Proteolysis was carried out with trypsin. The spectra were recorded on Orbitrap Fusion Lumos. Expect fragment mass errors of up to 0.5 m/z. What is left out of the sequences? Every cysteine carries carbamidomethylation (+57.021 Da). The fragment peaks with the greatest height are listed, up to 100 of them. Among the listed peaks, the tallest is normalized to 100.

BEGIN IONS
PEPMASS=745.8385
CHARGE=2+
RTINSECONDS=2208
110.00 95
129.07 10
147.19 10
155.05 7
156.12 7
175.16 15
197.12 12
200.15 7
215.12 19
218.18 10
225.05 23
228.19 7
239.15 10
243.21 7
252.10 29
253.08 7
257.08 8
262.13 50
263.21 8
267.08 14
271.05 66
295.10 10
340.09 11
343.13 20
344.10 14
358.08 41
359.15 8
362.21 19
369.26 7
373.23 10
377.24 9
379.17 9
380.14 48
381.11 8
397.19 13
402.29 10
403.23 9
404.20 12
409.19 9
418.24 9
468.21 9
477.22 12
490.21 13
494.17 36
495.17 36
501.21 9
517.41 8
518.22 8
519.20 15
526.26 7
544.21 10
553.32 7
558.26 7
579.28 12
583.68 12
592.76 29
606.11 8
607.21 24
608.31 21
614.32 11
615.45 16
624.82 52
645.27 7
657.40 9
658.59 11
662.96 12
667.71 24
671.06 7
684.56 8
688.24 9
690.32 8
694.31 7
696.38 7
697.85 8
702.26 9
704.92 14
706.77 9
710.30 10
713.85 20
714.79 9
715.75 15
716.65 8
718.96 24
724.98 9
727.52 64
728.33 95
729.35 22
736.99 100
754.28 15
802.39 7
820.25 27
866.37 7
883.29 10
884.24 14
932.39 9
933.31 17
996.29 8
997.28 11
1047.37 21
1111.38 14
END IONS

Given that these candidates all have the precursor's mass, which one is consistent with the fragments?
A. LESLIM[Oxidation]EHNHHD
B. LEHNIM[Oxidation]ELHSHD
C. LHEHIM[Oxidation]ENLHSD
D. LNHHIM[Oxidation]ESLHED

B; LEHNIM[Oxidation]ELHSHD. b and y ions matched in the spectrum: 4 for A, 18 for B, 5 for C and 7 for D.

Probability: 99%
What each peak is: [(271.05, "y(2)"), (358.08, "y(3)"), (495.17, "y(4)"), (884.24, "y(7)"), (997.28, "y(8)"), (1111.38, "y(9)"), (624.82, "y(10)++"), (243.21, "b(2)"), (380.14, "b(3)"), (494.17, "b(4)"), (607.21, "b(5)"), (754.28, "b(6)"), (883.29, "b(7)"), (996.29, "b(8)"), (340.09, "y(3)-H2O"), (225.05, "b(2)-H2O"), (362.21, "b(3)-H2O"), (215.12, "a(2)"), (579.28, "a(5)"), (477.22, "b(4)-NH3 or y(4)-H2O"), (736.99, "parent-H2O++"), (110.00, "Imm-H"), (359.15, "y(3) isotope"), (381.11, "b(3) isotope")]